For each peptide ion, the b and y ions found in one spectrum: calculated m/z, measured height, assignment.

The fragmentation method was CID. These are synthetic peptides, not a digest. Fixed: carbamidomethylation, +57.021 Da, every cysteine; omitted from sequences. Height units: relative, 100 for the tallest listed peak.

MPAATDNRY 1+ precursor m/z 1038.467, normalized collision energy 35
(338.1823 2.0)(y2) (452.2252 100.0)(y3) (472.2224 2.0)(b5)
(567.2521 4.0)(y4) (587.2494 4.0)(b6) (668.2998 2.0)(y5)
(701.2923 3.0)(b7) (739.3369 11.0)(y6) (810.3741 53.0)(y7)
(857.3934 35.0)(b8) (907.4268 3.0)(y8)

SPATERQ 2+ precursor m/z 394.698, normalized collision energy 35
(147.0764 14.6)(y1) (185.0921 43.8)(b2) (256.1292 35.4)(b3)
(302.6561 10.4)(y5 2+) (303.1775 12.5)(y2) (321.6639 2.1)(b6 2+)
(351.1825 100.0)(y6 2+) (357.1768 22.9)(b4) (432.2201 39.6)(y3)
(486.2195 6.2)(b5) (533.2678 75.0)(y4) (604.3049 97.9)(y5)
(642.3206 20.8)(b6) (701.3577 2.1)(y6)

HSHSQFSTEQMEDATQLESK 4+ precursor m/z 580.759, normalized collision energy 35
(234.1448 33.3)(y2) (302.6687 7.4)(y5 2+) (347.8177 11.1)(b9 3+)
(353.1925 11.1)(y6 2+) (362.1571 3.7)(b3) (363.1874 33.3)(y3)
(388.7111 11.1)(y7 2+) (390.5038 18.5)(b10 3+) (406.1777 11.1)(b7 2+)
(434.1840 29.6)(b11 3+) (446.2245 22.2)(y8 2+) (456.7016 14.8)(b8 2+)
(476.2715 44.4)(y4) (477.1982 92.6)(b12 3+) (510.7458 18.5)(y9 2+)
(515.5405 33.3)(b13 3+) (521.2228 44.4)(b9 2+) (539.2195 100.0)(b14 3+)
(572.9022 59.3)(b15 3+) (576.2661 3.7)(y10 2+) (585.2521 59.3)(b10 2+)
(604.3301 33.3)(y5) (615.5883 18.5)(b16 3+) (640.2953 11.1)(y11 2+)
(650.7724 74.1)(b11 2+) (653.2830 85.2)(b17 3+) (696.2972 100.0)(b18 3+)
(699.3127 7.4)(y18 3+) (705.3777 55.6)(y6) (715.2937 51.9)(b12 2+)
(724.3162 7.4)(b6) (725.3079 37.0)(b19 3+) (728.3234 11.1)(y19 3+)
(755.3405 11.1)(y13 2+) (772.8072 55.6)(b13 2+) (776.4149 33.3)(y7)
(798.8565 7.4)(y14 2+) (808.3257 25.9)(b14 2+) (858.8495 7.4)(b15 2+)
(891.4418 40.7)(y8) (922.8788 51.9)(b16 2+) (979.9360 14.8)(y17 2+)
(1020.4844 11.1)(y9) (1043.9421 3.7)(b18 2+)

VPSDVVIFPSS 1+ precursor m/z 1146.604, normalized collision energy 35
(399.1874 8.0)(b4) (437.2031 2.0)(y4) (498.2558 15.0)(b5)
(597.3243 13.0)(b6) (649.3555 2.0)(y6) (710.4083 34.0)(b7)
(857.4767 100.0)(b8) (954.5295 4.0)(b9) (1041.5615 7.0)(b10)
(1047.5356 2.0)(y10)

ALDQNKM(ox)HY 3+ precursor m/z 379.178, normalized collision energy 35
(185.1284 7.0)(b2) (418.6896 2.0)(y6 2+) (476.2031 100.0)(y7 2+)
(532.7451 10.0)(y8 2+)

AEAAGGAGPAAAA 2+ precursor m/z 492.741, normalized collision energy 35
(161.0921 10.7)(y2) (201.0870 7.1)(b2) (232.1292 3.6)(y3)
(272.1241 12.5)(b3) (343.1612 25.0)(b4) (400.2191 19.6)(y5)
(457.2405 100.0)(y6) (528.2776 53.6)(y7) (585.2627 25.0)(b8)
(642.3206 37.5)(y9) (682.3155 10.7)(b9) (713.3577 16.1)(y10)
(753.3526 14.3)(b10) (784.3948 1.8)(y11) (824.3897 66.1)(b11)
(895.4268 23.2)(b12)

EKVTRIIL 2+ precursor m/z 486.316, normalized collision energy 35
(229.6341 2.4)(b4 2+) (245.1860 14.3)(y2) (258.1448 4.8)(b2)
(357.2133 19.0)(b3) (358.2700 9.5)(y3) (420.7687 100.0)(b7 2+)
(421.7947 33.3)(y7 2+) (458.2609 9.5)(b4) (514.3712 7.1)(y4)
(614.3621 7.1)(b5) (615.4188 38.1)(y5) (714.4872 76.2)(y6)
(727.4461 11.9)(b6) (840.5302 11.9)(b7)

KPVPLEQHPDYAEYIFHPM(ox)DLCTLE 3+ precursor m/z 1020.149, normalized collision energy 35
(325.2234 1.3)(b3) (362.1922 2.6)(y3) (522.2228 2.6)(y4)
(571.3036 7.7)(b10 2+) (652.8353 3.8)(b11 2+) (664.4028 3.8)(b6)
(688.3539 7.7)(b12 2+) (752.8752 17.9)(b13 2+) (792.4614 2.6)(b7)
(834.4069 20.5)(b14 2+) (842.3733 2.6)(y13 2+) (877.8918 2.6)(y14 2+)
(890.9489 35.9)(b15 2+) (897.3693 100.0)(y7) (929.5203 19.2)(b8)
(959.4235 6.4)(y15 2+) (994.4220 21.8)(y8) (1033.0126 32.1)(b17 2+)
(1065.4634 10.3)(y17 2+) (1081.5389 2.6)(b18 2+) (1131.4810 9.0)(y9)
(1141.6000 2.6)(b10) (1155.0566 10.3)(b19 2+) (1198.0221 1.3)(y19 2+)
(1212.5701 19.2)(b20 2+) (1262.5435 1.3)(y20 2+) (1269.1121 57.7)(b21 2+)
(1278.5493 10.3)(y10) (1304.6633 12.8)(b11) (1319.0854 1.3)(y21 2+)
(1349.1274 34.6)(b22 2+) (1367.6118 16.7)(y22 2+) (1391.6334 41.0)(y11)
(1399.6512 35.9)(b23 2+) (1456.1934 14.1)(b24 2+) (1465.6724 6.4)(y24 2+)
(1504.7430 2.6)(b13) (1554.6967 3.8)(y12) (1683.7393 2.6)(y13)

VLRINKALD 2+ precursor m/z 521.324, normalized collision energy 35
(213.1598 4.8)(b2) (247.1288 7.2)(y2) (280.6556 3.6)(y5 2+)
(318.1660 3.6)(y3) (337.1976 1.2)(y6 2+) (362.7451 10.8)(b6 2+)
(369.2609 6.0)(b3) (398.2636 34.9)(b7 2+) (415.2481 10.8)(y7 2+)
(446.2609 31.3)(y4) (454.8056 100.0)(b8 2+) (471.7902 6.0)(y8 2+)
(482.3449 10.8)(b4) (560.3038 2.4)(y5) (596.3879 9.6)(b5)
(673.3879 2.4)(y6) (724.4828 25.3)(b6) (795.5200 30.1)(b7)
(829.4890 7.2)(y7) (908.6040 3.6)(b8)

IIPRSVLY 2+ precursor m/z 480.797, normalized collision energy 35
(182.0812 18.0)(y1) (227.1754 30.0)(b2) (295.1652 9.0)(y2)
(333.7185 1.0)(b6 2+) (367.7134 30.0)(y6 2+) (390.2605 8.0)(b7 2+)
(424.2554 1.0)(y7 2+) (666.4297 7.0)(b6) (734.4196 100.0)(y6)
(779.5138 20.0)(b7)

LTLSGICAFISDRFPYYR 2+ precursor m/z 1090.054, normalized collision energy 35
(338.1823 3.0)(y2) (472.2766 3.0)(b5) (501.2456 2.0)(y3)
(585.3607 3.0)(b6) (598.2984 26.0)(y4) (608.8091 1.0)(y9 2+)
(682.3433 5.0)(y10 2+) (717.8619 8.0)(y11 2+) (745.3913 73.0)(b7)
(791.4083 4.0)(b14 2+) (797.8772 5.0)(y12 2+) (816.4284 2.0)(b8)
(839.9347 2.0)(b15 2+) (854.4193 7.0)(y13 2+) (882.9299 7.0)(y14 2+)
(901.4679 100.0)(y6) (921.4664 1.0)(b16 2+) (926.4460 14.0)(y15 2+)
(963.4968 9.0)(b9) (982.9880 10.0)(y16 2+) (1002.9980 4.0)(b17 2+)
(1016.4948 7.0)(y7) (1033.5118 10.0)(y17 2+) (1076.5809 5.0)(b10)
(1103.5269 2.0)(y8) (1163.6129 2.0)(b11) (1216.6110 3.0)(y9)
(1278.6399 17.0)(b12) (1363.6793 3.0)(y10) (1434.7410 20.0)(b13)
(1581.8093 20.0)(b14) (1841.9254 4.0)(b16)